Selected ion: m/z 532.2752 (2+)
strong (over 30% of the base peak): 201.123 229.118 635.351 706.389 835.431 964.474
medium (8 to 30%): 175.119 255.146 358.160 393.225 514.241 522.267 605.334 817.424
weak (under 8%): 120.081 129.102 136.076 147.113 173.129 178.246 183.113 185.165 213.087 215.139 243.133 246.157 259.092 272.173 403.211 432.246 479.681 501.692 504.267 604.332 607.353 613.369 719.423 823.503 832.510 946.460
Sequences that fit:
  VEEALEFAR (prob. 0.99)
Mass error: +1.2 ppm; Intensity explained: 76%; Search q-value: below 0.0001; Residues the ladder does not order: none
Matched peaks: imm(F) (120.08) | y1 (175.12) | a2 (201.12) | internal LE-CO (215.14) | b2 (229.12) | internal LE (243.13) | y2 (246.16) | internal EE (259.09) | b3 (358.16) | y3 (393.23) | y4 (522.27) | y5 (635.35) | y6 (706.39) | y7-H2O (817.42) | y7 (835.43) | y8-H2O (946.46) | y8 (964.47)

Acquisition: Taxon: Moorella thermoacetica ATCC 39073. Sample conditions: strain: ATCC 39073. enzyme=trypsin. Fragmentation: HCD; instrument: Orbitrap Fusion Lumos.